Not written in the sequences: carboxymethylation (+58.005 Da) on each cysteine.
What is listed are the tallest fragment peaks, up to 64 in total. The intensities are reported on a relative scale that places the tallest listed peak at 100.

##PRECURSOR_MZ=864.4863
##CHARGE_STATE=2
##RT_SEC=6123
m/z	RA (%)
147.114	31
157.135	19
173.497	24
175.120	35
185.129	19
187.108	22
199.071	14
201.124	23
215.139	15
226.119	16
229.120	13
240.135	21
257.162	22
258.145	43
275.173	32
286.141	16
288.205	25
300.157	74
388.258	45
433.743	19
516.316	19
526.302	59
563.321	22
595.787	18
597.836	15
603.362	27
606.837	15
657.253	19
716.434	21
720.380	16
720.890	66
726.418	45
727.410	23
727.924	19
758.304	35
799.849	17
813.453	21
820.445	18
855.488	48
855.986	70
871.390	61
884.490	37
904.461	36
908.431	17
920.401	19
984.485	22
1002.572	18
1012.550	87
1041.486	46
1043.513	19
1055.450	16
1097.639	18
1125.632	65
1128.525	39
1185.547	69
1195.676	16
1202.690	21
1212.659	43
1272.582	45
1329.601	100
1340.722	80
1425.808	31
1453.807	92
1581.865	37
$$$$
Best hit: (+27.99)-IRIDSLSAQLSQLQK, about even
Measured neutral mass: 1726.958 Da
Matched peaks:
* 147.114 = y_1
* 275.173 = y_2
* 388.258 = y_3
* 516.316 = y_4
* 716.434 = y_6
* 1002.572 = y_9
* 1202.690 = y_11
* 526.302 = b_4
* 726.418 = b_6
* 813.453 = b_7
* 884.490 = b_8
* 1012.550 = b_9
* 1125.632 = b_10
* 563.321 = b_10++
* 1212.659 = b_11
* 606.837 = b_11++
* 1340.722 = b_12
* 1453.807 = b_13
* 727.410 = b_13++
* 1581.865 = b_14
* 257.162 = y_2-H2O
* 258.145 = y_2-NH3
* 1097.639 = y_10-H2O
* 433.743 = b_8-H2O++
* 597.836 = b_11-H2O++
* 1425.808 = a_13
* 855.488 = precursor-H2O++
* 855.986 = precursor-NH3++
* 201.124 = int SL
* 229.120 = int ID

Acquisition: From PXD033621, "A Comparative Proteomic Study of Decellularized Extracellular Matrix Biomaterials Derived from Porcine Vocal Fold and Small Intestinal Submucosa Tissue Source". Sample species: Sus scrofa. Conditions of this sample: material: vocal fold; treatment: decellularized. Proteolytic enzyme: trypsin. These spectra were measured on Orbitrap Fusion.